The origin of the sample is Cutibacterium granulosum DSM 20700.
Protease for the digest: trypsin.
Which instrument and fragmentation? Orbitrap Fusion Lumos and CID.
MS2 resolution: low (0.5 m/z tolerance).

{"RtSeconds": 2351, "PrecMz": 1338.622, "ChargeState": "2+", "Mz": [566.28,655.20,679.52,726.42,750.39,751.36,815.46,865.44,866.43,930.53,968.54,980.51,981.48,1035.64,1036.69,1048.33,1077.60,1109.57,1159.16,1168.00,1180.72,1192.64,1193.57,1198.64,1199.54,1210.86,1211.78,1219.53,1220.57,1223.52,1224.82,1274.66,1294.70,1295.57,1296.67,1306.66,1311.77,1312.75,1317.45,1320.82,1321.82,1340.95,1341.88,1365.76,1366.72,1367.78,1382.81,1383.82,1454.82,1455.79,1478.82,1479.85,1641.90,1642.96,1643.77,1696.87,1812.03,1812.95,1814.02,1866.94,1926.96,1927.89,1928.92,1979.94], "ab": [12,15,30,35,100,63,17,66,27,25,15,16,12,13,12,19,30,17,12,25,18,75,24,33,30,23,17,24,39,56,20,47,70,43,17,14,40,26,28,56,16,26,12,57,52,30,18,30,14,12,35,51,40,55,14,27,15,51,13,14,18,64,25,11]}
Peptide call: THSQVSGNSHYLAANEDDALEYVR (99%)
Modified residues: none
Molecular formula: C113H170N34O42
Explained intensity: 49%
Order taken from the database: T1-H10, E21-R24
What each peak is: 566.28 y4 | 679.52 y5 | 750.39 y6 | 865.44 y7 | 980.51 y8 | 1109.57 y9 | 1223.52 y10 | 1294.70 y11 | 1365.76 y12 | 1478.82 y13 | 1641.90 y14 | 1035.64 b10 | 1198.64 b11 | 1311.77 b12 | 1382.81 b13 | 1696.87 b16 | 1812.03 b17 | 1926.96 b18 | 1210.86 y22-H2O++ | 1180.72 b11-H2O | 1979.94 y17 or b19-H2O | 751.36 y6 iso1 | 866.43 y7 iso1 | 981.48 y8 iso1 | 1199.54 b11 iso1 | 1295.57 y11 iso1 | 1312.75 b12 iso1 | 1366.72 y12 iso1